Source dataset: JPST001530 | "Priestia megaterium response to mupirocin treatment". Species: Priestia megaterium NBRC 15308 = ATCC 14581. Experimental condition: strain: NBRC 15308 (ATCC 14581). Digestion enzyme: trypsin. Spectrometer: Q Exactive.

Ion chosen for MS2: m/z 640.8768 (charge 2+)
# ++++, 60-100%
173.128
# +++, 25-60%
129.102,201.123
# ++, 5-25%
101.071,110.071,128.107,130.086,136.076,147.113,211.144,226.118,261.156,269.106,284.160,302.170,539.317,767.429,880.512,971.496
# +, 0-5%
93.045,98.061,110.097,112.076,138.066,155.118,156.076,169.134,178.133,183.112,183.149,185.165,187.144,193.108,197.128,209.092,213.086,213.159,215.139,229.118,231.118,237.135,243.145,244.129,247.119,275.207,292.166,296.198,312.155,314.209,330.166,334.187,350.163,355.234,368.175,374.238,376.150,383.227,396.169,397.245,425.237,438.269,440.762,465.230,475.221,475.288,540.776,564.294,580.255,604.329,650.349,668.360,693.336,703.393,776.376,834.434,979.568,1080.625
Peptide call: TVTVLVETYKK - firm, 99%
Modifications: none | Calculated mass: 1279.7388 Da | Precursor mass error: +0.2 ppm | Share of listed intensity explained: 64% | Protein: Small ribosomal subunit protein uS17 (rpsQ, A0A0B6AIF5) | Location: 22-32 | Precursor neutral mass: 1279.739 Da
Marked peaks: 147.113: y1 | 275.207: y2 | 438.269: y3 | 539.317: y4 | 668.360: y5 | 767.429: y6 | 880.512: y7 | 440.762: y7++ | 1080.625: y9 | 201.123: b2 | 302.170: b3 | 129.102: y1-H2O | 130.086: y1-NH3 | 650.349: y5-H2O | 183.112: b2-H2O | 284.160: b3-H2O | 383.227: b4-H2O | 173.128: a2 | 185.165: int(VL-CO) | 213.159: int(VL) | 229.118: int(VE) | 292.166: int(YK) | 296.198: int(TVL-H2O) | 312.155: int(VET-H2O) | 314.209: int(TVL) | 330.166: int(VET) | 136.076: Imm-Y